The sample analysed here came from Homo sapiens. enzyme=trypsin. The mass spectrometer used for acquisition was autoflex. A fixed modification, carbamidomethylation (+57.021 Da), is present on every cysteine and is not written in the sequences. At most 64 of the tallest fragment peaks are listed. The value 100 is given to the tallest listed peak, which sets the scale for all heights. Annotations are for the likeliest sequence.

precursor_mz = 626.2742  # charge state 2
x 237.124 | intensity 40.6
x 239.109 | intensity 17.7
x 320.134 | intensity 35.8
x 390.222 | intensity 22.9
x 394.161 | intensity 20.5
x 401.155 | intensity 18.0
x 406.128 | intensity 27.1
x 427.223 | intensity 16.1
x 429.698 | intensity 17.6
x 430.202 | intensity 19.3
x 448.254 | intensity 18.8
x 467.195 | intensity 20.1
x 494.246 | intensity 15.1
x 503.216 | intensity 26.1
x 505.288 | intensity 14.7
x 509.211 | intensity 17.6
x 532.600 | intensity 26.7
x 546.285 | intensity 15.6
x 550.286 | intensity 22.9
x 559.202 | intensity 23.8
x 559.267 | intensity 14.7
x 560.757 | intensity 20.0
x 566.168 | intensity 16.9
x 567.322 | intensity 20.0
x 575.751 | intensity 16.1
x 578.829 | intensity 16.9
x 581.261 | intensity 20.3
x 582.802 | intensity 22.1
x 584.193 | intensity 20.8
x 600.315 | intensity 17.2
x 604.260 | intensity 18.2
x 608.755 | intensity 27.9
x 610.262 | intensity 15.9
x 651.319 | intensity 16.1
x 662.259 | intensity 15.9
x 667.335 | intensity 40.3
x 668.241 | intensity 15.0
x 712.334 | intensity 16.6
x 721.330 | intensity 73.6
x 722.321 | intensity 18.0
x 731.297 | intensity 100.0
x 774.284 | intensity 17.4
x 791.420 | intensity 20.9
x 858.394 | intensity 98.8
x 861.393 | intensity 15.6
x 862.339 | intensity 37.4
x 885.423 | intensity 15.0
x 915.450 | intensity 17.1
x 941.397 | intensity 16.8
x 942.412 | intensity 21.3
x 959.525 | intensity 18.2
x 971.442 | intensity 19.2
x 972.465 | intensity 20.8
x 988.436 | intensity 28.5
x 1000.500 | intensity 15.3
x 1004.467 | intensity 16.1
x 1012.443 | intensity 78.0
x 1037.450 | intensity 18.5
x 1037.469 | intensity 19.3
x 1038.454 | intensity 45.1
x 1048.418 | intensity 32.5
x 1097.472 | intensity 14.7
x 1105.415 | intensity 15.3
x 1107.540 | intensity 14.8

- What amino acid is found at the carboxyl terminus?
  It is lysine (K).

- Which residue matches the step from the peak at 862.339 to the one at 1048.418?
  Gap of 186.079 observed, consistent with residue mass 186.079 for tryptophan (W).

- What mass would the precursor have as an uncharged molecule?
  1250.534 Da = 2 × (m/z − 1.00728).

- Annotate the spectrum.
    721.330 y6
  858.394 y7 +H
  429.698 y7^2
  575.751 y9^2 +YE
  394.161 b3 +TYE
  731.297 b6 +HEA
  862.339 b7 +M
  1048.418 b8 +W
  237.124 a2
  430.202 y7^2 iso1

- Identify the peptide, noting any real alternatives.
  TYEHEAMWGK (secure)

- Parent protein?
  Serine-protein kinase ATM (ATM, Q13315), residues 2035 to 2044.

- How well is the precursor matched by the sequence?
  Using the theoretical m/z of 626.2768, one obtains an error of -4.1 ppm.

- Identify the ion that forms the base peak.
  m/z 731.297 is b6: the first 6 residues (TYEHEA), charge 1+.

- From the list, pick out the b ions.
  b3, b6, b7 and b8.